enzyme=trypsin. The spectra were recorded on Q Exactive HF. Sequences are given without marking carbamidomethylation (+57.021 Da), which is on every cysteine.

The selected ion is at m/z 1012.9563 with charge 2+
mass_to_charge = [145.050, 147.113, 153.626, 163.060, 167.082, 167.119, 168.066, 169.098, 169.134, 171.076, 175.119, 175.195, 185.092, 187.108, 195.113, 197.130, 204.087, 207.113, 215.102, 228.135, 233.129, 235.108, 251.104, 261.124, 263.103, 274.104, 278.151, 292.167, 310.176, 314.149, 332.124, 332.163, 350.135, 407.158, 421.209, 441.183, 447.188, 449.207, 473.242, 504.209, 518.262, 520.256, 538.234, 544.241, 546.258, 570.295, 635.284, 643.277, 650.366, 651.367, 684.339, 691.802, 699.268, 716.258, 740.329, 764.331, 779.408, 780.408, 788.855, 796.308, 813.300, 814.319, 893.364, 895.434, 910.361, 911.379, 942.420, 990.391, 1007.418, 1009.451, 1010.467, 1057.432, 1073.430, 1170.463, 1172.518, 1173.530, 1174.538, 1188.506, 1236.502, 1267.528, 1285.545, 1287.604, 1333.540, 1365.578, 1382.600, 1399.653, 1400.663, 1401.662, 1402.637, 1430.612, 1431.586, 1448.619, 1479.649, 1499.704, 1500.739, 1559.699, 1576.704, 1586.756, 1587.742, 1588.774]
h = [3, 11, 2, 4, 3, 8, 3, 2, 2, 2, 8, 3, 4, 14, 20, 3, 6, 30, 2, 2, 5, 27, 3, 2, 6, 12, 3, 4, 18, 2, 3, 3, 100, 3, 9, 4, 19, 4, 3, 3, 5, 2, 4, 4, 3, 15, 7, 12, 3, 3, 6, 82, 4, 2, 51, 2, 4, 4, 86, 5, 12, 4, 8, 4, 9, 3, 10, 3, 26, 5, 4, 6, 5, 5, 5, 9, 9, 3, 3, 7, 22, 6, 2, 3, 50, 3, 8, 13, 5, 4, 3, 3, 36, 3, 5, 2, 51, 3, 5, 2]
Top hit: SFDVPPPPMDEENPYYK [99%]
PTMs: none
Monoisotopic mass: 2023.8873 Da
Precursor error: +5.3 ppm
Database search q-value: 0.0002
Observed mass: 2023.898 Da
Ion assignments: {"y(1)": 147.113, "y(2)": 310.176, "y(3)": 473.242, "y(4)": 570.295, "y(5)": 684.339, "y(7)": 942.420, "y(10)": 1285.545, "y(10)++": 643.277, "y(11)": 1382.600, "y(11)++": 691.802, "y(12)": 1479.649, "y(12)++": 740.329, "y(13)": 1576.704, "y(13)++": 788.855, "b(2)": 235.108, "b(3)": 350.135, "b(4)": 449.207, "b(5)": 546.258, "y(2)-H2O": 292.167, "y(10)-H2O": 1267.528, "y(11)-NH3": 1365.578, "b(3)-H2O": 332.124, "a(2)": 207.113, "a(4)": 421.209, "a(5)": 518.262, "internal-PP-CO": 167.119, "internal-VP-CO": 169.134, "internal-DV-CO": 187.108, "internal-PP": 195.113, "internal-VP": 197.130, "internal-DV": 215.102, "internal-PY-CO": 233.129, "internal-PY": 261.124, "internal-FD": 263.103, "internal-PPMD": 441.183, "internal-ENPY": 504.209, "internal-PPPPM": 520.256, "internal-NPYY": 538.234, "internal-PPPPMD": 635.284, "internal-PPMDEE": 699.268, "internal-PMDEEN": 716.258}